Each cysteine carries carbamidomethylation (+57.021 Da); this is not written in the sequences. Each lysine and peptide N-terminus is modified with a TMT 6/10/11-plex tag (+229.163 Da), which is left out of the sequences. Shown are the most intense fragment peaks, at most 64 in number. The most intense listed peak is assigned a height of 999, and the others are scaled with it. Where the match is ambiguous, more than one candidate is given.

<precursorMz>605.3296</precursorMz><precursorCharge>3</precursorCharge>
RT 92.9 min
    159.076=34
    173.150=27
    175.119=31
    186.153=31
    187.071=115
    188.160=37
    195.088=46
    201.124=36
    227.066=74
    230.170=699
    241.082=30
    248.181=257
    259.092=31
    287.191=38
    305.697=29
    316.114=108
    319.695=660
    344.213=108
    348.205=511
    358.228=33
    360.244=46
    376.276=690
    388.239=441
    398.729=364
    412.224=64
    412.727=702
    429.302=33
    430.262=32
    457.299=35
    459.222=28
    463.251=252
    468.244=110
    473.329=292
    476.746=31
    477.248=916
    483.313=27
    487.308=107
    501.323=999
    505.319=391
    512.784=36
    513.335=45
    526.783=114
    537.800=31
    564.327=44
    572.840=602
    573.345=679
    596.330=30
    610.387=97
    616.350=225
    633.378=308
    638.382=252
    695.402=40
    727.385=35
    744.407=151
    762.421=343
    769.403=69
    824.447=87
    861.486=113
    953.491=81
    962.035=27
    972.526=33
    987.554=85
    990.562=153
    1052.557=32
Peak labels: 159.076 (internal-GE-28), 187.071 (internal-GE), 195.088 (internal-HG), 230.170 (cleaved tag), 241.082 (internal-EE-18), 259.092 (internal-EE), 287.191 (b1), 316.114 (internal-GEE), 319.695 (b4^2+), 348.205 (b5^2+), 360.244 (a2), 376.276 (y1), 388.239 (b2), 412.727 (b6^2+), 468.244 (b7-18^2+), 473.329 (a3), 477.248 (b7^2+), 483.313 (b3-18), 487.308 (y2-18), 501.323 (b3), 505.319 (y2), 526.783 (b8^2+), 610.387 (a4), 616.350 (y3-17), 633.378 (y3), 638.382 (b4), 695.402 (b5), 744.407 (y4-18), 762.421 (y4), 824.447 (b6), 861.486 (y5), 953.491 (b7), 972.526 (y6-18), 1052.557 (b8)
Best hit: GTIHGEEVEQEK - 99%
Modifications: only the fixed ones
Calculated mass: 1812.9623 Da

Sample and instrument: Sample species: Homo sapiens. Experimental condition: material: lung tissue; clinical group: never-smoker lung adenocarcinoma without EGFR or ALK alteration; extract: tryptic peptides, high-pH reversed-phase fraction, global proteome; fraction: 12. For digestion, trypsin was used. Fragmentation was carried out by HCD, with Q Exactive as the instrument.